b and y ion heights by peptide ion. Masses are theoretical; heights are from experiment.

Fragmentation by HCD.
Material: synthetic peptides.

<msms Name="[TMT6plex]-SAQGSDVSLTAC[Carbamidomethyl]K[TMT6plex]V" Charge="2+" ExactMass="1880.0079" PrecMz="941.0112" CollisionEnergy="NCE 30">
<ions>
  <ion mass_to_charge="317.202" relInt="34" annotation="b1"/>
  <ion mass_to_charge="388.239" relInt="37" annotation="b2"/>
  <ion mass_to_charge="475.344" relInt="25" annotation="y2"/>
  <ion mass_to_charge="516.298" relInt="48" annotation="b3"/>
  <ion mass_to_charge="573.319" relInt="16" annotation="b4"/>
  <ion mass_to_charge="635.375" relInt="34" annotation="y3"/>
  <ion mass_to_charge="660.351" relInt="15" annotation="b5"/>
  <ion mass_to_charge="706.412" relInt="33" annotation="y4"/>
  <ion mass_to_charge="775.378" relInt="100" annotation="b6"/>
  <ion mass_to_charge="807.460" relInt="42" annotation="y5"/>
  <ion mass_to_charge="874.447" relInt="37" annotation="b7"/>
  <ion mass_to_charge="882.472" relInt="81" annotation="b13++"/>
  <ion mass_to_charge="920.544" relInt="22" annotation="y6"/>
  <ion mass_to_charge="961.479" relInt="21" annotation="b8"/>
  <ion mass_to_charge="1007.576" relInt="48" annotation="y7"/>
  <ion mass_to_charge="1074.563" relInt="19" annotation="b9"/>
  <ion mass_to_charge="1106.644" relInt="58" annotation="y8"/>
  <ion mass_to_charge="1175.611" relInt="14" annotation="b10"/>
  <ion mass_to_charge="1221.671" relInt="12" annotation="y9"/>
  <ion mass_to_charge="1246.648" relInt="10" annotation="b11"/>
  <ion mass_to_charge="1308.703" relInt="9" annotation="y10"/>
  <ion mass_to_charge="1365.724" relInt="26" annotation="y11"/>
  <ion mass_to_charge="1406.678" relInt="7" annotation="b12"/>
  <ion mass_to_charge="1493.783" relInt="9" annotation="y12"/>
  <ion mass_to_charge="1564.820" relInt="10" annotation="y13"/>
</ions>
</msms>

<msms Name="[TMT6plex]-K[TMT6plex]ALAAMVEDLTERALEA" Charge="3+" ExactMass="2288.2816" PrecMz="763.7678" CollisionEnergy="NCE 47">
<ions>
  <ion mass_to_charge="219.098" relInt="1" annotation="y2"/>
  <ion mass_to_charge="294.218" relInt="28" annotation="b1++"/>
  <ion mass_to_charge="329.736" relInt="53" annotation="b2++"/>
  <ion mass_to_charge="386.278" relInt="90" annotation="b3++"/>
  <ion mass_to_charge="421.797" relInt="100" annotation="b4++"/>
  <ion mass_to_charge="457.315" relInt="74" annotation="b5++"/>
  <ion mass_to_charge="522.836" relInt="31" annotation="b6++"/>
  <ion mass_to_charge="559.320" relInt="15" annotation="y5"/>
  <ion mass_to_charge="572.370" relInt="12" annotation="b7++"/>
  <ion mass_to_charge="587.428" relInt="18" annotation="b1"/>
  <ion mass_to_charge="636.891" relInt="5" annotation="b8++"/>
  <ion mass_to_charge="658.465" relInt="14" annotation="b2"/>
  <ion mass_to_charge="688.362" relInt="4" annotation="y6"/>
  <ion mass_to_charge="694.405" relInt="24" annotation="b9++"/>
  <ion mass_to_charge="771.549" relInt="10" annotation="b3"/>
  <ion mass_to_charge="789.410" relInt="6" annotation="y7"/>
  <ion mass_to_charge="842.586" relInt="16" annotation="b4"/>
  <ion mass_to_charge="902.494" relInt="20" annotation="y8"/>
  <ion mass_to_charge="913.624" relInt="10" annotation="b5"/>
  <ion mass_to_charge="1017.521" relInt="6" annotation="y9"/>
  <ion mass_to_charge="1044.664" relInt="3" annotation="b6"/>
  <ion mass_to_charge="1146.564" relInt="6" annotation="y10"/>
  <ion mass_to_charge="1245.632" relInt="3" annotation="y11"/>
  <ion mass_to_charge="1376.673" relInt="2" annotation="y12"/>
  <ion mass_to_charge="1447.710" relInt="2" annotation="y13"/>
</ions>
</msms>

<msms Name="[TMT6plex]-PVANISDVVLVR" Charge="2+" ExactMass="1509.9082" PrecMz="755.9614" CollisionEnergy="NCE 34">
<ions>
  <ion mass_to_charge="175.119" relInt="58" annotation="y1"/>
  <ion mass_to_charge="274.187" relInt="8" annotation="y2"/>
  <ion mass_to_charge="327.223" relInt="5" annotation="b1"/>
  <ion mass_to_charge="387.271" relInt="9" annotation="y3"/>
  <ion mass_to_charge="426.291" relInt="36" annotation="b2"/>
  <ion mass_to_charge="486.340" relInt="6" annotation="y4"/>
  <ion mass_to_charge="497.328" relInt="22" annotation="b3"/>
  <ion mass_to_charge="585.408" relInt="90" annotation="y5"/>
  <ion mass_to_charge="611.371" relInt="44" annotation="b4"/>
  <ion mass_to_charge="700.435" relInt="6" annotation="y6"/>
  <ion mass_to_charge="724.456" relInt="16" annotation="b5"/>
  <ion mass_to_charge="787.467" relInt="15" annotation="y7"/>
  <ion mass_to_charge="811.488" relInt="8" annotation="b6"/>
  <ion mass_to_charge="900.551" relInt="10" annotation="y8"/>
  <ion mass_to_charge="926.514" relInt="100" annotation="b7"/>
  <ion mass_to_charge="1014.594" relInt="23" annotation="y9"/>
  <ion mass_to_charge="1025.583" relInt="40" annotation="b8"/>
  <ion mass_to_charge="1085.631" relInt="40" annotation="y10"/>
  <ion mass_to_charge="1124.651" relInt="29" annotation="b9"/>
  <ion mass_to_charge="1184.700" relInt="19" annotation="y11"/>
  <ion mass_to_charge="1237.735" relInt="13" annotation="b10"/>
</ions>
</msms>

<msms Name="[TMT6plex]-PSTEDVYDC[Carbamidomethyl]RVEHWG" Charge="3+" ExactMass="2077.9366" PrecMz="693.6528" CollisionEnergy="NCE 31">
<ions>
  <ion mass_to_charge="262.119" relInt="31" annotation="y2"/>
  <ion mass_to_charge="399.178" relInt="10" annotation="y3"/>
  <ion mass_to_charge="414.255" relInt="3" annotation="b2"/>
  <ion mass_to_charge="472.214" relInt="26" annotation="y7++"/>
  <ion mass_to_charge="515.303" relInt="3" annotation="b3"/>
  <ion mass_to_charge="611.259" relInt="4" annotation="y9++"/>
  <ion mass_to_charge="644.345" relInt="7" annotation="b4"/>
  <ion mass_to_charge="660.793" relInt="7" annotation="y10++"/>
  <ion mass_to_charge="718.307" relInt="3" annotation="y11++"/>
  <ion mass_to_charge="726.835" relInt="9" annotation="b10++"/>
  <ion mass_to_charge="759.372" relInt="44" annotation="b5"/>
  <ion mass_to_charge="776.369" relInt="4" annotation="b11++"/>
  <ion mass_to_charge="840.890" relInt="75" annotation="b12++"/>
  <ion mass_to_charge="858.441" relInt="13" annotation="b6"/>
  <ion mass_to_charge="909.420" relInt="100" annotation="b13++"/>
  <ion mass_to_charge="943.420" relInt="4" annotation="y7"/>
  <ion mass_to_charge="1058.447" relInt="4" annotation="y8"/>
  <ion mass_to_charge="1136.531" relInt="19" annotation="b8"/>
  <ion mass_to_charge="1221.511" relInt="6" annotation="y9"/>
</ions>
</msms>

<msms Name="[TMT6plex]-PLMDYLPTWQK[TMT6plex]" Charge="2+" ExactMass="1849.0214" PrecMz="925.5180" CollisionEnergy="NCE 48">
<ions>
  <ion mass_to_charge="327.223" relInt="6" annotation="b1"/>
  <ion mass_to_charge="376.276" relInt="26" annotation="y1"/>
  <ion mass_to_charge="440.307" relInt="34" annotation="b2"/>
  <ion mass_to_charge="504.334" relInt="15" annotation="y2"/>
  <ion mass_to_charge="571.348" relInt="14" annotation="b3"/>
  <ion mass_to_charge="686.374" relInt="100" annotation="b4"/>
  <ion mass_to_charge="690.414" relInt="6" annotation="y3"/>
  <ion mass_to_charge="791.461" relInt="2" annotation="y4"/>
  <ion mass_to_charge="849.438" relInt="14" annotation="b5"/>
  <ion mass_to_charge="888.514" relInt="7" annotation="y5"/>
  <ion mass_to_charge="962.522" relInt="4" annotation="b6"/>
</ions>
</msms>

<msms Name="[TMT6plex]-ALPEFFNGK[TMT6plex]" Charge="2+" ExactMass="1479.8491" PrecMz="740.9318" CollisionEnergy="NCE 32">
<ions>
  <ion mass_to_charge="301.207" relInt="58" annotation="b1"/>
  <ion mass_to_charge="376.276" relInt="8" annotation="y1"/>
  <ion mass_to_charge="414.291" relInt="100" annotation="b2"/>
  <ion mass_to_charge="433.297" relInt="13" annotation="y2"/>
  <ion mass_to_charge="534.290" relInt="6" annotation="y7++"/>
  <ion mass_to_charge="547.340" relInt="13" annotation="y3"/>
  <ion mass_to_charge="590.832" relInt="7" annotation="y8++"/>
  <ion mass_to_charge="640.387" relInt="11" annotation="b4"/>
  <ion mass_to_charge="694.409" relInt="12" annotation="y4"/>
  <ion mass_to_charge="787.455" relInt="6" annotation="b5"/>
  <ion mass_to_charge="841.477" relInt="12" annotation="y5"/>
  <ion mass_to_charge="934.524" relInt="3" annotation="b6"/>
  <ion mass_to_charge="970.520" relInt="3" annotation="y6"/>
  <ion mass_to_charge="1048.567" relInt="3" annotation="b7"/>
  <ion mass_to_charge="1067.572" relInt="62" annotation="y7"/>
  <ion mass_to_charge="1105.588" relInt="1" annotation="b8"/>
  <ion mass_to_charge="1180.656" relInt="9" annotation="y8"/>
</ions>
</msms>

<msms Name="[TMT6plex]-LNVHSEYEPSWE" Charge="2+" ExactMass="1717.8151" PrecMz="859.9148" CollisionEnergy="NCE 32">
<ions>
  <ion mass_to_charge="148.060" relInt="1" annotation="y1"/>
  <ion mass_to_charge="334.140" relInt="27" annotation="y2"/>
  <ion mass_to_charge="343.254" relInt="4" annotation="b1"/>
  <ion mass_to_charge="421.172" relInt="6" annotation="y3"/>
  <ion mass_to_charge="455.253" relInt="35" annotation="b6++"/>
  <ion mass_to_charge="457.297" relInt="14" annotation="b2"/>
  <ion mass_to_charge="518.225" relInt="50" annotation="y4"/>
  <ion mass_to_charge="536.785" relInt="28" annotation="b7++"/>
  <ion mass_to_charge="556.366" relInt="34" annotation="b3"/>
  <ion mass_to_charge="601.306" relInt="66" annotation="b8++"/>
  <ion mass_to_charge="647.267" relInt="3" annotation="y5"/>
  <ion mass_to_charge="649.833" relInt="18" annotation="b9++"/>
  <ion mass_to_charge="693.424" relInt="36" annotation="b4"/>
  <ion mass_to_charge="780.457" relInt="20" annotation="b5"/>
  <ion mass_to_charge="909.499" relInt="46" annotation="b6"/>
  <ion mass_to_charge="1072.562" relInt="38" annotation="b7"/>
  <ion mass_to_charge="1201.605" relInt="100" annotation="b8"/>
  <ion mass_to_charge="1385.690" relInt="5" annotation="b10"/>
</ions>
</msms>